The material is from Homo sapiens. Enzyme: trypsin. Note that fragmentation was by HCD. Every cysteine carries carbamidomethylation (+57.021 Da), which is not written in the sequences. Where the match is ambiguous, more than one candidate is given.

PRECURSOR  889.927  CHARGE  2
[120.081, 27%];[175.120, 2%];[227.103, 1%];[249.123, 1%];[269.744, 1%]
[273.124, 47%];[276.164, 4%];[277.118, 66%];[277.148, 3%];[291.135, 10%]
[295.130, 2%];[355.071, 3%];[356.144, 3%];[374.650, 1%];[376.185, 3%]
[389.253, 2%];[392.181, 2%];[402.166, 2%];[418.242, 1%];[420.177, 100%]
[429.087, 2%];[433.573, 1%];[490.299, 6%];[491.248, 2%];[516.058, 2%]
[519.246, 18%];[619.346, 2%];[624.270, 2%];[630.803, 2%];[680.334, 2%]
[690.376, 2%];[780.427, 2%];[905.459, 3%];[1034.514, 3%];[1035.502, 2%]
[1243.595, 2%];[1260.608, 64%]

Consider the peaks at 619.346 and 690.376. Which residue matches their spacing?
The observed gap, 71.030, agrees with the residue mass of alanine (A), 71.037.

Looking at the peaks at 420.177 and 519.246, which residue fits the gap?
The interval measures 99.069 and matches valine (V), residue mass 99.068.

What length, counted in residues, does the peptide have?
Length: 15 residues.

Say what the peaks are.
175.120 y1 +R, 276.164 y2 +T, 389.253 y3 +I, 490.299 y4 +T, 619.346 y5 +E, 690.376 y6 +A, 905.459 y8 +NT, 1034.514 y9 +E, 1260.608 y11 +PE, 630.803 y11++, 680.334 y12++ +V, 291.135 b2 +(+42.01)-TF, 420.177 b3 +E, 519.246 b4 +V, 1243.595 y11-NH3, 273.124 b2-H2O, 402.166 b3-H2O, 392.181 a3, 491.248 a4, 227.103 int(PE), 249.123 int(FE-CO), 277.118 int(FE), 356.144 int(PEE), 376.185 int(FEV), 120.081 imm. F

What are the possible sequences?
(+42.01)-TFEVPEENTAETITR [99%]